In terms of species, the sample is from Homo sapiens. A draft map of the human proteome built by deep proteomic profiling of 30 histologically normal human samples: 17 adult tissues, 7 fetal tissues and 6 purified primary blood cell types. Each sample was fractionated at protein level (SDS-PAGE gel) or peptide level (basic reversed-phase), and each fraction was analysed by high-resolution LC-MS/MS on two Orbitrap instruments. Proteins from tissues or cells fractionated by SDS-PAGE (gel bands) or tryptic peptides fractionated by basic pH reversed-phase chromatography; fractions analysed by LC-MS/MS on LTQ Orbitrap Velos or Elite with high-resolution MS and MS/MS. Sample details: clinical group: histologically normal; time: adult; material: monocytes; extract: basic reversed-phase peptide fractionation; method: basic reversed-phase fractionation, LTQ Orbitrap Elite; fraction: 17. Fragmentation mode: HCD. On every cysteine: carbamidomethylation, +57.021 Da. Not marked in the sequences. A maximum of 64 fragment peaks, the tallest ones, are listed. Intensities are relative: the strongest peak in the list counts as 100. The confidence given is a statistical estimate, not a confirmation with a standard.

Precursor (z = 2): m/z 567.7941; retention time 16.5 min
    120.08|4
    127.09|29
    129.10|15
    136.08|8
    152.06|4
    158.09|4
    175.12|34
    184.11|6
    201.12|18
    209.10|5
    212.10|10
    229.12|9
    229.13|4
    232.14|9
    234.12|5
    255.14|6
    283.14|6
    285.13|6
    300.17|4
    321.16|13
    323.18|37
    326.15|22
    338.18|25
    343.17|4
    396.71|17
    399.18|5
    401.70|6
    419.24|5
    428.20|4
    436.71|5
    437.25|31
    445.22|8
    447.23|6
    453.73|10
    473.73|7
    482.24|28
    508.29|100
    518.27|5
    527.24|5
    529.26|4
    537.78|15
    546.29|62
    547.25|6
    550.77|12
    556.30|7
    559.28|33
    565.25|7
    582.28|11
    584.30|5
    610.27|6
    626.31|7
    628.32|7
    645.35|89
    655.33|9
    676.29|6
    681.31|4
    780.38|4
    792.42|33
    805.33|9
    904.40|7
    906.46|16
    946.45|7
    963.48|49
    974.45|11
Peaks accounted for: immonium F = 120.08; immonium Y = 136.08; y_1-NH3+ = 158.09; y_1+ = 175.12; internal-HA = 209.10; b_2-NH3+ = 212.10; b_2+ = 229.13; internal-FH = 285.13; y_2-NH3+ = 321.16; y_5++ = 323.18; b_3-NH3+ = 326.15; y_2+ = 338.18; b_3+ = 343.17; y_6++ = 396.71; internal-NFH = 399.18; y_3-H2O+ = 419.24; y_3+ = 437.25; y_7-NH3++ = 445.22; y_7++ = 453.73; y_8-NH3++ = 473.73; y_8++ = 482.24; y_4+ = 508.29; prec-NH3++ = 559.28; b_5-NH3+ = 610.27; y_5-NH3+ = 628.32; y_5+ = 645.35; b_6-NH3+ = 681.31; b_7-NH3+ = 780.38; y_6+ = 792.42; y_7+ = 906.46; y_8-NH3+ = 946.45; y_8+ = 963.48
Match: (carb)-KGNFHAVYR (99%)
Mass error: +0.5 ppm | Intensity explained: 66% | Protein: Protein S100-A8 (S100A8, P05109) | Location: 23-31 | Species: Homo sapiens | Measured neutral mass: 1133.574 Da | Stretches of unproven order: none